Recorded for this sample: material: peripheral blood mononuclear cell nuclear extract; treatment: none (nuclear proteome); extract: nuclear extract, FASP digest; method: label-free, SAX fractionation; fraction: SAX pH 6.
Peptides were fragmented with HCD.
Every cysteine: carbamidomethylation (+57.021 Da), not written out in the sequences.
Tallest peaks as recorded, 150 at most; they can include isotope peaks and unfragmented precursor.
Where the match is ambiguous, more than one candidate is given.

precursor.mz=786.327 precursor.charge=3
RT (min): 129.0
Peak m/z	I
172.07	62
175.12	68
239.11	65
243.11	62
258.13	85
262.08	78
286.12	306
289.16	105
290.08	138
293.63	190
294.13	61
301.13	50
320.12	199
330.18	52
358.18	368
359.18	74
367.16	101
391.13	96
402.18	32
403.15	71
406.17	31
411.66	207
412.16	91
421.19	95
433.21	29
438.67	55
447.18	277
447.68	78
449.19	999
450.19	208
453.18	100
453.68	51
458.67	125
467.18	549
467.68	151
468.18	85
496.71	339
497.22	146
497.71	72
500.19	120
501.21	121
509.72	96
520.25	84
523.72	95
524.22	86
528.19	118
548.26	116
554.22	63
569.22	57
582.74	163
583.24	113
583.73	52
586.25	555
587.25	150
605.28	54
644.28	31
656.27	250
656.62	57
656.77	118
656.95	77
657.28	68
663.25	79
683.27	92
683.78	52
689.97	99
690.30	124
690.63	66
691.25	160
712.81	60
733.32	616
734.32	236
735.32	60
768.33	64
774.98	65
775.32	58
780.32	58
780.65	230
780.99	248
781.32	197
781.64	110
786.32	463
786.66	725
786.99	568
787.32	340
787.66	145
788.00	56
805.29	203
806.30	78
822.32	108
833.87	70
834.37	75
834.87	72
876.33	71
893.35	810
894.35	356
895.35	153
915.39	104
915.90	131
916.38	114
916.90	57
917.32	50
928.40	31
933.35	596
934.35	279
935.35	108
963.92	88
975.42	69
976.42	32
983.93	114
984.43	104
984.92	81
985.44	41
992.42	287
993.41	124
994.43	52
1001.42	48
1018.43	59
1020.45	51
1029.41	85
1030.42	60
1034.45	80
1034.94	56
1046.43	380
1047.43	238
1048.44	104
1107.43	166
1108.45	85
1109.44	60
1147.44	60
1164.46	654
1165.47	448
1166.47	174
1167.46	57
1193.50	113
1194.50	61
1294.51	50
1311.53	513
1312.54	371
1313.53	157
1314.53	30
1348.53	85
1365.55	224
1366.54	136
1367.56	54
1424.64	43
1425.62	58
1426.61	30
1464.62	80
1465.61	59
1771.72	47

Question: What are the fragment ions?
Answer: y1 +R (175.12), y2 +N (289.16), y3 +C (449.19), y4 +H (586.25), y4 2+ (293.63), y5 +F (733.32), y5 2+ (367.16), y6 +C (893.35), y6 2+ (447.18), y7 +V (992.42), y7 2+ (496.71), y8 +D (1107.43), y8 2+ (554.22), y9 +G (1164.46), y9 2+ (582.74), y10 +F (1311.53), y10 2+ (656.27), y11 2+ +L (712.81), y13 2+ +NQ (833.87), y14 2+ +Y (915.39), y15 2+ +H (983.93), y16 2+ +T (1034.45), y16 3+ (689.97), b2 +CE (290.08), b3 +T (391.13), b4 +H (528.19), b5 +Y (691.25), b6 +N (805.29), b6 2+ (403.15), b7 +Q (933.35), b7 2+ (467.18), b8 +L (1046.43), b8 2+ (523.72), b9 +F (1193.50), b11 +GD (1365.55), b12 +V (1464.62), b14 +CF (1771.72), y4-NH3 (569.22), y6-NH3 (876.33), y6-NH3 2+ (438.67), y9-NH3 (1147.44), y10-NH3 (1294.51), y12-NH3 2+ (768.33), b7-NH3 2+ (458.67), b8-NH3 (1029.41), b11-NH3 (1348.53), a2 (262.08), a4 (500.19), a5 (663.25), parent-H2O 3+ (780.32), parent-NH3 3+ (780.65), parent 3+ (786.32), internal TH (239.11), internal NQ (243.11), internal HY (301.13), internal FGD (320.12), internal THY (402.18), internal YNQ (406.17), internal LFGD (433.21), y4 2+ iso1 (294.13), y6 2+ iso1 (447.68), y3 iso1 (450.19), b7 2+ iso1 (467.68), b7 2+ iso2 (468.18), y7 2+ iso1 (497.22), b8 2+ iso1 (524.22), y9 2+ iso1 (583.24), y9 2+ iso2 (583.73), y4 iso1 (587.25), y10 2+ iso1 (656.77), y5 iso1 (734.32), y5 iso2 (735.32), parent-NH3 3+ iso1 (780.99), parent-NH3 3+ iso2 (781.32), parent-NH3 3+ iso3 (781.64), parent 3+ iso1 (786.66), parent 3+ iso2 (786.99), parent 3+ iso3 (787.32), b6 iso1 (806.30), y13 2+ iso1 (834.37), y13 2+ iso2 (834.87), y6 iso1 (894.35), y6 iso2 (895.35), b7 iso1 (934.35), b7 iso2 (935.35), y15 2+ iso1 (984.43), y7 iso1 (993.41), b8-NH3 iso1 (1030.42), y16 2+ iso1 (1034.94), b8 iso1 (1047.43), b8 iso2 (1048.44), y9 iso1 (1165.47), y9 iso2 (1166.47), b9 iso1 (1194.50), y10 iso1 (1312.54), y10 iso2 (1313.53), y10 iso3 (1314.53), b11 iso1 (1366.54), b12 iso1 (1465.61)

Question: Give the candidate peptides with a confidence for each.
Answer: CETHYNQLFGDVCFHCNR (confidence 99%)